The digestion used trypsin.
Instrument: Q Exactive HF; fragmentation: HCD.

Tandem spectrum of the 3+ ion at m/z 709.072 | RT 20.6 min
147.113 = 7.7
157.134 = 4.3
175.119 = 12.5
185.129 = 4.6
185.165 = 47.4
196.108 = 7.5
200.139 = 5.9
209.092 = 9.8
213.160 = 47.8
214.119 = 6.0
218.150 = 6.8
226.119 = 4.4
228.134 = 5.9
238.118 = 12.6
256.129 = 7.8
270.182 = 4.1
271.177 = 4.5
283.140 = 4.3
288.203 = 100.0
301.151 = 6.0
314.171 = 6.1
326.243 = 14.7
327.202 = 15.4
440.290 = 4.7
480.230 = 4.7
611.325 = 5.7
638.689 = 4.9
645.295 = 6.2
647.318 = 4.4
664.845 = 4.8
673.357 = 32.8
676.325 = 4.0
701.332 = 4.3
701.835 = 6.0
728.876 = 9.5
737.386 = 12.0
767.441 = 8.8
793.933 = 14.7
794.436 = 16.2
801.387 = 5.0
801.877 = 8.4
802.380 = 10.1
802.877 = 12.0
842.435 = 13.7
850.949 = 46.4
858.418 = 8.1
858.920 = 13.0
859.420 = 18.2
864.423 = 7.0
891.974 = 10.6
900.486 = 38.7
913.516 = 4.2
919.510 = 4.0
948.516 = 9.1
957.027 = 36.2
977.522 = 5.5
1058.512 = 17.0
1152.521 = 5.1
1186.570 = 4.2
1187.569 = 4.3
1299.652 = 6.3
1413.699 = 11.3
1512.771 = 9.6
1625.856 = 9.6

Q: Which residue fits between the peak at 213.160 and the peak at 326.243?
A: Observed 113.083, residue mass 113.084, matched to leucine or isoleucine (L/I).

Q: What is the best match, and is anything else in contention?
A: LVIVNLQPTKHDRHADLR
Match probability: 0.99

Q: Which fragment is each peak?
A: 175.119 (y1) | 185.165 (a2) | 200.139 (NL-CO internal) | 213.160 (b2) | 214.119 (VN internal) | 226.119 (QP internal) | 228.134 (NL internal) | 271.177 (y2-NH3) | 288.203 (y2) | 326.243 (b3) | 327.202 (IVN internal) | 440.290 (IVNL internal) | 480.230 (DRHA internal) | 611.325 (y5) | 664.845 (y11-NH3(2+)) | 673.357 (y11(2+)) | 728.876 (y12-NH3(2+)) | 737.386 (y12(2+)) | 793.933 (y13(2+)) | 794.436 (y13(2+) M+1) | 842.435 (y14-NH3(2+)) | 850.949 (y14(2+)) | 891.974 (y15-NH3(2+)) | 900.486 (y15(2+)) | 919.510 (b16(2+)) | 948.516 (y16-NH3(2+)) | 957.027 (y16(2+))

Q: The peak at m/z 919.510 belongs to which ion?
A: You are looking at b16(2+) at m/z 919.510, which corresponds to the first 16 residues (LVIVNLQPTKHDRHAD), charge 2+.

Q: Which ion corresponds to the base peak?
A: The signal at m/z 288.203 is annotated y2: the last 2 residues (LR), charge 1+.

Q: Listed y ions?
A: y1, y2, y5, y11, y12, y13, y14, y15 and y16.

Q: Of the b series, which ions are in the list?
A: b2, b3 and b16.